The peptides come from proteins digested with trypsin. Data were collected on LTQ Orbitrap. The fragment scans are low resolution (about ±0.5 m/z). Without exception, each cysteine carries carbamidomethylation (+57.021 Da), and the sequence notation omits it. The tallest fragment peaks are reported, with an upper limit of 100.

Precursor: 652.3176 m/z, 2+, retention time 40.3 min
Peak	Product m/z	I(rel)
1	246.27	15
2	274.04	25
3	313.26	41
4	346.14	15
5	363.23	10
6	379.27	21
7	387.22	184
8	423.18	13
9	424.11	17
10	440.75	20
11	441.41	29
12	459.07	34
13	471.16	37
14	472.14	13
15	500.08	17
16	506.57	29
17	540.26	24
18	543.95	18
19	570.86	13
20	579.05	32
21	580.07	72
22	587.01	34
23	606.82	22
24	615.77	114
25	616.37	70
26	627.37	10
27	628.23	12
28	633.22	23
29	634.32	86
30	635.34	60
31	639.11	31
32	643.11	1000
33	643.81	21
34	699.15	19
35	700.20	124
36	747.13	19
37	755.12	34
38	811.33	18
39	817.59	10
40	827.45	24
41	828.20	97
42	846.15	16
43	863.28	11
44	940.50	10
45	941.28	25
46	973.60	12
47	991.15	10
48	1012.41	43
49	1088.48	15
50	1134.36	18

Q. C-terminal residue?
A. It is lysine (K).

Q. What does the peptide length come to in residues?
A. A total of 10 residues.

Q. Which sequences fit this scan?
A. QYALQCVQCK(+6)
Assignment confidence: 99%
Alternative assignments: none

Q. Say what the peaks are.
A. 274.04 = b(2)-H2O, 313.26 = y(2), 459.07 = b(4)-NH3, 471.16 = y(7)²⁺, 540.26 = y(4), 643.11 = parent-H2O²⁺, 700.20 = y(5), 828.20 = y(6), 941.28 = y(7), 1012.41 = y(8)

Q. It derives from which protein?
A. Four and a half LIM domains protein 2 (Fhl2, O70433), residues 157 to 166.

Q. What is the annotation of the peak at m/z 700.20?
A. The identity of the m/z 700.20 peak is y(5): the last 5 residues (CVQCK), charge 1+.